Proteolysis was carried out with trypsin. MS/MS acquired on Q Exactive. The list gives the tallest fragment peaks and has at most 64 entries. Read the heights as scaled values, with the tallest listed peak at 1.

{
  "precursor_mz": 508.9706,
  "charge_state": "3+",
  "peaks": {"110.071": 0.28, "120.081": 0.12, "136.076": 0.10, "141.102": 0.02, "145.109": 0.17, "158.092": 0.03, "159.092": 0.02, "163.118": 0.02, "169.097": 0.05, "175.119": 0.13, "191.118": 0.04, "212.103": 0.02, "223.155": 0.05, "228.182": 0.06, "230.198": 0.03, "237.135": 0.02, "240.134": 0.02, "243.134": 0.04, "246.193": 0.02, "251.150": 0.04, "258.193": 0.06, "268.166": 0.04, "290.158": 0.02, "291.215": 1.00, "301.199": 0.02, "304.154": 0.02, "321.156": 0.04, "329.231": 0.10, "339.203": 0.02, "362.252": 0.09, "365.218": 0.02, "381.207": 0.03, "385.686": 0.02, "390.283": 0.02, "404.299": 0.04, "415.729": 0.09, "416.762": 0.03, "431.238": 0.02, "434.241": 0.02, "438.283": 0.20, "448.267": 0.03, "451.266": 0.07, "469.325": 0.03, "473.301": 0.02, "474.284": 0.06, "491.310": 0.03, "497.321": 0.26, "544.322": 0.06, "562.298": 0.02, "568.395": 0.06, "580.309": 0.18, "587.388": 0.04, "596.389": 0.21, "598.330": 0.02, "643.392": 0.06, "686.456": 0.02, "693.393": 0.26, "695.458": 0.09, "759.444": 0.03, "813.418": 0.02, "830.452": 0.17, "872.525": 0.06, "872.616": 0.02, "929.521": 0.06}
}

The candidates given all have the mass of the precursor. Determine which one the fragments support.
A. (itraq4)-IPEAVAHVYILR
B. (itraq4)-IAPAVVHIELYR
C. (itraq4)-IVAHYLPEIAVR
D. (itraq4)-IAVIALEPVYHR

Final answer: B, (itraq4)-IAPAVVHIELYR.

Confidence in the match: 99%
Assignments: 175.119 y1 | 451.266 y3 | 580.309 y4 | 693.393 y5 | 830.452 y6 | 415.729 y6^2 | 929.521 y7 | 258.193 b1 | 329.231 b2 | 497.321 b4 | 596.389 b5 | 695.458 b6 | 416.762 b7^2 | 473.301 b8^2 | 158.092 y1-NH3 | 321.156 y2-NH3 | 434.241 y3-NH3 | 562.298 y4-H2O | 813.418 y6-NH3 | 230.198 a1 | 469.325 a4 | 568.395 a5 | 141.102 AP-CO internal | 169.097 AP internal | 223.155 HI-CO internal | 237.135 VH internal | 240.134 APA internal | 243.134 IE internal | 251.150 HI internal | 268.166 PAV internal | 339.203 APAV internal | 110.071 Imm-H | 136.076 Imm-Y | 145.109 whole tag